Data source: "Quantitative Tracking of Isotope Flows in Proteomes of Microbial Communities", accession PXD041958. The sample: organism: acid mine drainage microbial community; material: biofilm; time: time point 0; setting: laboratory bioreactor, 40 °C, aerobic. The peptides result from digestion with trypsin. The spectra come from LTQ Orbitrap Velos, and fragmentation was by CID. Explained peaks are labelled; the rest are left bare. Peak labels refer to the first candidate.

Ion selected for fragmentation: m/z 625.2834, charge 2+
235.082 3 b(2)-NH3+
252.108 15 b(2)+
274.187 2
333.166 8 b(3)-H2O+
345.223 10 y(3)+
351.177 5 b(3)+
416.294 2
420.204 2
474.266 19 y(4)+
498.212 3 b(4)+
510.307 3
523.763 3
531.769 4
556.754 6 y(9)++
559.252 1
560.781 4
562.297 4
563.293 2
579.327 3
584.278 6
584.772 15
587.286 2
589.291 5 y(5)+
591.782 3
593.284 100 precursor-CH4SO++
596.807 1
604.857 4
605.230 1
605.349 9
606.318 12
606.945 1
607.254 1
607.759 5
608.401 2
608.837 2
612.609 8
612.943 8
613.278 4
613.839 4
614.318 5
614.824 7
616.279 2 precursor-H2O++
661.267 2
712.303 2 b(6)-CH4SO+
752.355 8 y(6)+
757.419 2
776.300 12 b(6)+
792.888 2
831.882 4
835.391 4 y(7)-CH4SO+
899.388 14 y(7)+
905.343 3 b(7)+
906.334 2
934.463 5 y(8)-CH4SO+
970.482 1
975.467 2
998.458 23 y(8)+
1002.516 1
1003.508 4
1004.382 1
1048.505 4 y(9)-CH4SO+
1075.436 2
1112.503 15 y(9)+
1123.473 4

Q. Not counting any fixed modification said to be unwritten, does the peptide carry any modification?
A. Reportable modification: yes; oxidation on M4.

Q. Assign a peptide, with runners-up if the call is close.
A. HNVM[Oxidation]YDEVAR
Estimated confidence: confident